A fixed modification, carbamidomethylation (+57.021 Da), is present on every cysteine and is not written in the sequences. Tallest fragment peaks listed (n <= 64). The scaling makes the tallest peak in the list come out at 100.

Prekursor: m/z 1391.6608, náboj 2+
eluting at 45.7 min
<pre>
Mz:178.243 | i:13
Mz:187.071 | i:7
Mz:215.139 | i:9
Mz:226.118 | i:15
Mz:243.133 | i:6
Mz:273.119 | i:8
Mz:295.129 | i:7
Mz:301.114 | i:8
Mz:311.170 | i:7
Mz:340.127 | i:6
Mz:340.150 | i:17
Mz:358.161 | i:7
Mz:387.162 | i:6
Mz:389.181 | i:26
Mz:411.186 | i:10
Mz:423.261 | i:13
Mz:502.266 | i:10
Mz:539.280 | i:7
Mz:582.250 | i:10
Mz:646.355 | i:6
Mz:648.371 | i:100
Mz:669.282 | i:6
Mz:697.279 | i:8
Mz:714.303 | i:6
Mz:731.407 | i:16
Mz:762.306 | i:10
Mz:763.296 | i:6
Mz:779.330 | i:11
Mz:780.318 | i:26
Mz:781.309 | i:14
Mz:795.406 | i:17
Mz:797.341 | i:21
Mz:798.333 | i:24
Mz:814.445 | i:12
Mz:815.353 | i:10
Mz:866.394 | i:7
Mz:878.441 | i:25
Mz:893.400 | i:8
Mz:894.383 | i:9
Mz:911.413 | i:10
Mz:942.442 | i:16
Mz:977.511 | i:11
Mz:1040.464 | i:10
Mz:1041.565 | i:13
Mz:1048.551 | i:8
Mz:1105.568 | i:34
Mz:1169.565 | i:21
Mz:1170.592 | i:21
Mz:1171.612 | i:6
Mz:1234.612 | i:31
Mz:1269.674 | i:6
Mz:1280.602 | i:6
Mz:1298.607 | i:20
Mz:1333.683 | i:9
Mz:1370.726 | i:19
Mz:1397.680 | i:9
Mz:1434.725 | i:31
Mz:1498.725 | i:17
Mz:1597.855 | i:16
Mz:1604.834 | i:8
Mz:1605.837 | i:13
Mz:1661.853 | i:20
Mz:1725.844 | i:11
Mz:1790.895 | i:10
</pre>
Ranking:
1) ELDANGNTLEGGITVEGAVM[Oxidation]M[Oxidation]PQYIK, probability 0.99
Chemical formula: C118H192N30O43S2; Mass error: -4.7 ppm; Order not shown by the fragments: E1-L2, A4-N7, L9-E10, G11-I13, G17-V19, P22-Q23, Y24-K26
Identified fragments: 423.261 [y3], 648.371 [y5], 795.406 [y6], 942.442 [y7], 1169.565 [y10], 1298.607 [y11], 1397.680 [y12], 1498.725 [y13], 1725.844 [y16], 243.133 [b2], 358.161 [b3], 714.303 [b7], 815.353 [b8], 731.407 [y6-CH4SO], 878.441 [y7-CH4SO], 977.511 [y8-CH4SO], 1048.551 [y9-CH4SO], 1105.568 [y10-CH4SO], 1234.612 [y11-CH4SO], 1280.602 [y11-H2O], 1333.683 [y12-CH4SO], 1434.725 [y13-CH4SO], 1604.834 [y15-CH4SO], 1661.853 [y16-CH4SO], 1790.895 [y17-CH4SO], 340.150 [b3-H2O], 411.186 [b4-H2O], 582.250 [b6-H2O], 697.279 [b7-NH3], 797.341 [b8-H2O], 798.333 [b8-NH3], 911.413 [b9-NH3], 215.139 [a2], 187.071 [int(DA)], 226.118 [int(PQ)], 273.119 [int(GNT)], 301.114 [int(DAN)], 387.162 [int(NGNT)], 389.181 [int(PQY)], 502.266 [int(PQYI)], 1605.837 [y15-CH4SO isotope]

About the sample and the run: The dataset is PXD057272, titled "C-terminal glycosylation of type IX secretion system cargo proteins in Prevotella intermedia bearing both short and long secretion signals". Organism of origin: Prevotella intermedia ATCC 25611 = DSM 20706. Conditions of this sample: strain: ATCC 25611; medium: brain-heart infusion and tryptic soy broth with hemin, vitamin K and cysteine; time: 24 h growth. The peptides result from digestion with trypsin. Acquired on Orbitrap Fusion Lumos.